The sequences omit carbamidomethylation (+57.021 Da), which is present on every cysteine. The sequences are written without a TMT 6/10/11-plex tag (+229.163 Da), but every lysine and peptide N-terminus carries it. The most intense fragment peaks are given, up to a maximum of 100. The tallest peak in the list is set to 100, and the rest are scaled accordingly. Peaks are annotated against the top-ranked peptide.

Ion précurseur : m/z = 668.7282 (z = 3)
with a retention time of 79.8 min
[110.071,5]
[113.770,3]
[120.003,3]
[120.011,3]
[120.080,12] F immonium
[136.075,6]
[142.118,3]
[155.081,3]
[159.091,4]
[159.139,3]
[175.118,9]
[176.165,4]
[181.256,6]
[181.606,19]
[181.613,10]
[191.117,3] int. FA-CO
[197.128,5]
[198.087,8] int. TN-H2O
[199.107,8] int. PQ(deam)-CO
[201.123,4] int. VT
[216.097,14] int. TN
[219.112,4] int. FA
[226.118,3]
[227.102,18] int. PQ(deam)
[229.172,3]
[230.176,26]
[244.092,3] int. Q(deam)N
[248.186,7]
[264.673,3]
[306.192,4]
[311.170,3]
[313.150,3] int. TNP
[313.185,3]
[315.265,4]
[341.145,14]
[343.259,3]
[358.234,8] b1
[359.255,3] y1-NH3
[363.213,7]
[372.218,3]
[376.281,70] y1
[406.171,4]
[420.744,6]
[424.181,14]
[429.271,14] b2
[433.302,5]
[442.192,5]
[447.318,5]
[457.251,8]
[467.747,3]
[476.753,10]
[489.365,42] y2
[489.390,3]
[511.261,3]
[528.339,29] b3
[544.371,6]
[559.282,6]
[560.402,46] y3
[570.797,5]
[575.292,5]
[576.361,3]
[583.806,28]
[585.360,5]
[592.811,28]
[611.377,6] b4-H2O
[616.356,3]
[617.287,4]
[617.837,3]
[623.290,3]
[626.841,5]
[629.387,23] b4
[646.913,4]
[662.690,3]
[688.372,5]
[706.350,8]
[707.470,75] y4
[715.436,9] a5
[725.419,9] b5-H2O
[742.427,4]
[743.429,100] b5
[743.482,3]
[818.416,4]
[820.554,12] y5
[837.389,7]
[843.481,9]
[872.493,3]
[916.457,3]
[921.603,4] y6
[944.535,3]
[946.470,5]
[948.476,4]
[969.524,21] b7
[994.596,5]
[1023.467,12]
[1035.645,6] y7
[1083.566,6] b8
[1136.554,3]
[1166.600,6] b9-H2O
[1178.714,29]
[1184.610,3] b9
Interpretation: QAVTNPQ(deam)NTLFAIK
Certainty: 0.98
Not ruled out: none close
Modifications: deamidation on Q7 | Elemental formula: C85[13C]8H152N20[15N]2O26 | Calculated monoisotopic mass: 2003.1457 Da | Mass error: +8.5 ppm | Intensity explained: 56% | Backbone bonds with an ion: 12 of 13 | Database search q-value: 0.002 | From protein: Chaperone protein DnaK (dnaK, P0A6Z0) | Organism: Escherichia coli | Residues the ladder does not order: P6-Q7

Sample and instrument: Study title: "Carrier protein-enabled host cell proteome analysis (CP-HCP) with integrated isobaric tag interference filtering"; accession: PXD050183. organism=Escherichia coli. The sample: strain: DH5-alpha; material: cell lysate digest; medium: LB broth. Peptides were produced with trypsin as the protease. Instrument = Orbitrap Fusion; fragmentation = HCD.